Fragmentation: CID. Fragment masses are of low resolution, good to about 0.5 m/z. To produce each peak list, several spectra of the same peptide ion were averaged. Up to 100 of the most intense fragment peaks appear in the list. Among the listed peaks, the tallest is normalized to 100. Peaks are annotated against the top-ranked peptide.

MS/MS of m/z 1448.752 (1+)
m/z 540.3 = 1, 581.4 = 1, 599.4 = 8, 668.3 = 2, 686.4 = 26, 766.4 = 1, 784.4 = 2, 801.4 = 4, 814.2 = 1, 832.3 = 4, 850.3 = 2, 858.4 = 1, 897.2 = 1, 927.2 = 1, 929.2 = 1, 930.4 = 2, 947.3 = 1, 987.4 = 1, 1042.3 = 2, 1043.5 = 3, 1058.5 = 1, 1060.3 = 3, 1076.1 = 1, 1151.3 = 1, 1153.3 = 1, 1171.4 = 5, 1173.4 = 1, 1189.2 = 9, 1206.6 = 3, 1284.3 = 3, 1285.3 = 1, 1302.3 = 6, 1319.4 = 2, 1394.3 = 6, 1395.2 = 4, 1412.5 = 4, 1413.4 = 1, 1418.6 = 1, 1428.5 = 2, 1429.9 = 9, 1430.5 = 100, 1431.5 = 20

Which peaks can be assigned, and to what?
* 686.4 = y6
* 801.4 = y7 +D
* 1206.6 = y10 +YLE
* 1189.2 = b10
* 832.3 = b7-H2O
* 1171.4 = b10-H2O
* 1430.5 = p-H2O

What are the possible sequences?
ELYLEDSPLELK (99%)

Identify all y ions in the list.
y6, y7 and y10.

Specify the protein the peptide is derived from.
Nuclear pore membrane glycoprotein 210 (Nup210, P11654), residues 127 to 138.